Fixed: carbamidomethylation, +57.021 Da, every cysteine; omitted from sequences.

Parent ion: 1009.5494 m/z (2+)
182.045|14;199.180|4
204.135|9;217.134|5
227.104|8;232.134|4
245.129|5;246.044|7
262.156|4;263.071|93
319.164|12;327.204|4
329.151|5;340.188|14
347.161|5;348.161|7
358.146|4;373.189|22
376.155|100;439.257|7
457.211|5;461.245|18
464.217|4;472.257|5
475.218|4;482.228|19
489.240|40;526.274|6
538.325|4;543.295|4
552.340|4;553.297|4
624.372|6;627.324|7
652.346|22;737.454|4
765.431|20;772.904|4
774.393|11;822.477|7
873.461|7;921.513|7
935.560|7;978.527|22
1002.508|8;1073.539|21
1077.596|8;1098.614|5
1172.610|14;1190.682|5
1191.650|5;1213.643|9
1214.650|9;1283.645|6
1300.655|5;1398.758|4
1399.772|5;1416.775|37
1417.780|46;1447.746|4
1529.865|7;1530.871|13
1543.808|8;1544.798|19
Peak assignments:
204.14	y2 +GK
319.16	y3 +N[Deamidated]
482.23	y4 +Y
921.51	y9
978.53	y10 +G
1077.60	y11 +V
1190.68	y12 +L
1416.78	y14 +PE
1529.87	y15 +L
765.43	y15^2
263.07	b2 +DM[Oxidation]
376.16	b3 +I
489.24	b4 +I
464.22	y4-H2O
1398.76	y14-H2O
358.15	b3-H2O
538.33	b5-CH4SO
348.16	a3
461.25	a4
227.10	internal PE
327.20	internal LVGG
340.19	internal LPE
439.26	internal PELV
553.30	internal PELVGG
1399.77	y14-H2O isotope
1417.78	y14 isotope
Best hit: DM[Oxidation]IILPELVGGVIGIYN[Deamidated]GK
How sure: 99%
Chemical formula: C92H152N20O28S
Calculated monoisotopic mass: 2017.0806 Da
Mass error: +1.8 ppm
Intensity explained: 62%
Backbone bonds with an ion: 11 of 18
Observed mass: 2017.084 Da
Order taken from the database: D1-M2, P6-E7, G11-I15, G18-K19

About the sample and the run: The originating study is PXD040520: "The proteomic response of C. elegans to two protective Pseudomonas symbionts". Sample from Caenorhabditis elegans. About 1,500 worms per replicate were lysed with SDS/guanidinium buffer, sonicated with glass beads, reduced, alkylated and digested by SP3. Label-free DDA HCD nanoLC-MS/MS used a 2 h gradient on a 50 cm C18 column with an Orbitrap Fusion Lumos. Experimental condition: material: whole body; genotype: wild type; treatment: Pseudomonas lurida MYb11; time: 12 h post L4 (young adult); medium: peptone-free medium plates. The digesting enzyme was trypsin. Note that the data were acquired on Orbitrap Fusion Lumos with HCD fragmentation.